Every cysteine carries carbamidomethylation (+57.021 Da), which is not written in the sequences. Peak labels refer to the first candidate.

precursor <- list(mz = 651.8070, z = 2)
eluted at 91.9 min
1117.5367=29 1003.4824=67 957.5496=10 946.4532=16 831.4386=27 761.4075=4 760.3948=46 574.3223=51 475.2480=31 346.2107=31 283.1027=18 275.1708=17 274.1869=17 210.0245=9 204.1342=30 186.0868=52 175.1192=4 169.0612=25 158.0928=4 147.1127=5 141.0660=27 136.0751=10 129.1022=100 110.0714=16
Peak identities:
- y1-H2O, 129.1022
- y1, 147.1127
- a2, 158.0928
- b2-NH3, 169.0612
- b2, 186.0868
- y2, 204.1342
- y3, 275.1708
- b3-NH3, 283.1027
- y4, 346.2107
- y5, 475.2480
- y6, 574.3223
- y7, 760.3948
- y8, 831.4386
- y9, 946.4532
- y10, 1003.4824
- y11, 1117.5367
Hits: {"ANNGDAWVEAAGK": "very strong, 99%"}
Cleavages seen: 11 of 12
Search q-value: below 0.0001
Protein: Chaperone protein DnaK (dnaK, Q88DU2)
Species: Pseudomonas putida

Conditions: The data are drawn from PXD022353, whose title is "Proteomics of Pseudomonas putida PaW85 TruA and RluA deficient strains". Sample origin: Pseudomonas putida KT2440. Sample conditions: strain: PaW85 (KT2440 isogenic); material: whole cells; genotype: truA deletion; medium: M9 glucose + casamino acids; time: mid-log phase. Digested with trypsin. Tandem mass spectra were obtained on LTQ Orbitrap XL.